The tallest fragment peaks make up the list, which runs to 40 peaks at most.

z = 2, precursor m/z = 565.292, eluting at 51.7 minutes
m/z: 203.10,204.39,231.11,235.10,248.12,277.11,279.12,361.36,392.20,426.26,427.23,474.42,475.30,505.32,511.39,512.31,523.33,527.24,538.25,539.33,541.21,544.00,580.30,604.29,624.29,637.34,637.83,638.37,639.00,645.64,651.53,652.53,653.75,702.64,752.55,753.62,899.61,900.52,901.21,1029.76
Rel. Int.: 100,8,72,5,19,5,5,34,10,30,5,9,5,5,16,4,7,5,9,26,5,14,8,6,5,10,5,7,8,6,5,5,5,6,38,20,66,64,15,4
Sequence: TEFDYLITK
Posterior probability: 99%
Calculated mass: 1128.5703 Da | Backbone bonds with an ion: 6 of 8 | Precursor neutral mass: 1128.569 Da | Stretches of unproven order: T1-E2, T8-K9
Assignments:
203.10,a2
231.11,b2
248.12,y2
361.36,y3
474.42,y4
637.34,y5
752.55,y6
753.62,y6 13C
899.61,y7

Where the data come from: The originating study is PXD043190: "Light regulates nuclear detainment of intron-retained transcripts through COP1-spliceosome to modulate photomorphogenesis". Sample source (organism): Arabidopsis thaliana. Sample conditions: genotype: DCS4 overexpression (Flag tag); treatment: immunoprecipitation bait DCS4 (Flag tag). The digestion used trypsin. Peptides were fragmented with HCD and the spectra were recorded on Orbitrap Fusion. Low-resolution MS/MS; allow 0.5 m/z on fragment masses.